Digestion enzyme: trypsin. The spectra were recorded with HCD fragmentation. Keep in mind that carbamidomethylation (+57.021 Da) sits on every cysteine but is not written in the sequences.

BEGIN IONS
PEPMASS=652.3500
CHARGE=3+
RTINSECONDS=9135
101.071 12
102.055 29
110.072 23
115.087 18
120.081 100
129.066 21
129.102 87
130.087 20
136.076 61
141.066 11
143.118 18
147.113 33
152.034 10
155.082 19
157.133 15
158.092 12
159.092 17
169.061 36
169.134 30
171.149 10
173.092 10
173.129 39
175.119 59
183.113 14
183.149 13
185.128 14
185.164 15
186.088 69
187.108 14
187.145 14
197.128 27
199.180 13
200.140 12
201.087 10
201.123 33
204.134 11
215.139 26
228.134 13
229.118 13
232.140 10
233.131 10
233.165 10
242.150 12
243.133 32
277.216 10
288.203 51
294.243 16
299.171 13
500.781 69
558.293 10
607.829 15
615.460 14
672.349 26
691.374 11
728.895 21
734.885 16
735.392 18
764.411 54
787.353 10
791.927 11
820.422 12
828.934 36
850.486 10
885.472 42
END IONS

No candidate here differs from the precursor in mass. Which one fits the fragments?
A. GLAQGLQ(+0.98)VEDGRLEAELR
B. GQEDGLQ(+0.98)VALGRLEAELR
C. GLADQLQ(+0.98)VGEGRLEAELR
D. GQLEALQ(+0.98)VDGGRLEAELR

Candidate D.

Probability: 90%
Annotated peaks: 500.78: y9++ | 186.09: b2 | 175.12: y1 | 764.41: y14++ | 288.20: y2 | 885.47: y16++ | 169.06: b2-NH3 | 828.93: y15++ | 102.06: imm. E | 672.35: y12++ | 728.90: y13++ | 607.83: y11++ | 299.17: b3 | 820.42: y15-NH3++ | 158.09: a2 | 101.07: imm. Q | 558.29: y10++